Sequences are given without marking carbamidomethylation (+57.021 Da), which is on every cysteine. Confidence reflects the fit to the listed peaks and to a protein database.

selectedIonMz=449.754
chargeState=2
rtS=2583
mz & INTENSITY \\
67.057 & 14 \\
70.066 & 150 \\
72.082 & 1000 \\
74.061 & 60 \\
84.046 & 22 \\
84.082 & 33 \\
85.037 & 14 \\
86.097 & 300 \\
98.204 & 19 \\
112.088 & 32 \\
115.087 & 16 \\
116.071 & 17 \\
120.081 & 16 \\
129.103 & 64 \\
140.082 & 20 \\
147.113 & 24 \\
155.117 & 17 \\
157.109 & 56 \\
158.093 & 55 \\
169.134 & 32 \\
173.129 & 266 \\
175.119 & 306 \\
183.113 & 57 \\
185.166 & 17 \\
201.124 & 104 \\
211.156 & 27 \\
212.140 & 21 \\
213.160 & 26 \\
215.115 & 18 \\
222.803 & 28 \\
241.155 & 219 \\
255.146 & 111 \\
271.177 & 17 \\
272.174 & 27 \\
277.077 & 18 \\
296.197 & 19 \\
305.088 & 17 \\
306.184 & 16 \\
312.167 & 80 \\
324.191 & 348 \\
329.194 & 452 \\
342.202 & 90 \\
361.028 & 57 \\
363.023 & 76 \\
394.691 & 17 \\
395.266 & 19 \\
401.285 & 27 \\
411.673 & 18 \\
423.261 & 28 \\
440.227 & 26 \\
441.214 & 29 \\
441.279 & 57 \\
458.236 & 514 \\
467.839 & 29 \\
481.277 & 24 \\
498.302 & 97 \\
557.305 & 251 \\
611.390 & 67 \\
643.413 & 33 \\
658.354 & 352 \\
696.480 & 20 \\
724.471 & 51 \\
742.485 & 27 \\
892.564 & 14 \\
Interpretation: (+27.99)-IVTVEGPR (probable)
Modified residues: formylation on the N-terminus
Chemical formula: C39H67N11O13
Calculated mass: 897.4920 Da
Matched intensity: 82%
Bond coverage: 6 of 7
Taxon: Sordaria macrospora
Order taken from the database: I1-V2
Peak assignments: immonium V (72.082), y4+ (458.236), y3+ (329.194), y6+ (658.354), b3-H2O+ (324.191), y1+ (175.119), immonium L/I (86.097), int. VT-CO (173.129), y5+ (557.305), b2+ (241.155), immonium P (70.066), y2-NH3+ (255.146), int. VT (201.124), b3+ (342.202), y3-NH3+ (312.167), immonium T (74.061), int. VT-H2O (183.113), y1-H2O+ (157.109), y1-NH3+ (158.093), immonium R-NH3 (112.088), y4-NH3+ (441.214), b4-H2O+ (423.261), y2+ (272.174), y4-H2O+ (440.227), a2+ (213.160), immonium E-H2O (84.046)

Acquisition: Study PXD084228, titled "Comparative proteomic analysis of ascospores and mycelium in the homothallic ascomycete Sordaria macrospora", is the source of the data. Taxonomy: Sordaria macrospora. Proteins were subjected to digestion with trypsin. Setup: Q Exactive HF, HCD.